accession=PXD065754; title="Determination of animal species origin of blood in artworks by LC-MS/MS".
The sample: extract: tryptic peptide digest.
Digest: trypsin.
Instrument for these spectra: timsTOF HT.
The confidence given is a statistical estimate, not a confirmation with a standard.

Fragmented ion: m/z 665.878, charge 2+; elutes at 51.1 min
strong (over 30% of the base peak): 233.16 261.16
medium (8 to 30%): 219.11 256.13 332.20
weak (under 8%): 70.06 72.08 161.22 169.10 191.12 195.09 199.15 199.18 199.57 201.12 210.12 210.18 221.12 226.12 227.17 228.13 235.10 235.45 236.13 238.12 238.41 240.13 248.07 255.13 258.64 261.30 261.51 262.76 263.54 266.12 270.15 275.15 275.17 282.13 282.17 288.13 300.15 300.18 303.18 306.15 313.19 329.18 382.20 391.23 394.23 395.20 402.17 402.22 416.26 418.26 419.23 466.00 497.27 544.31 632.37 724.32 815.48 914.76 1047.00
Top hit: LFASPAISQLQR
Confidence in the match: firm, 98%
Other candidates: n/a
Modifications: none | Backbone bonds with an ion: 7 of 11 | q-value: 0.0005 | Observed mass: 1329.741 Da
Interpreted peaks: imm(P) (70.06), internal PA (169.10), internal FA-CO (191.12), internal IS (201.12), internal FA (219.11), a2+ (233.16), b2+ (261.16), internal FAS-H2O (288.13), y2+ (303.18), internal FAS (306.15), internal ISQ (329.18), b3+ (332.20), a4+ (391.23), y3+ (416.26), b4+ (419.23), internal PAISQ (497.27), y4+ (544.31), y7+ (815.48)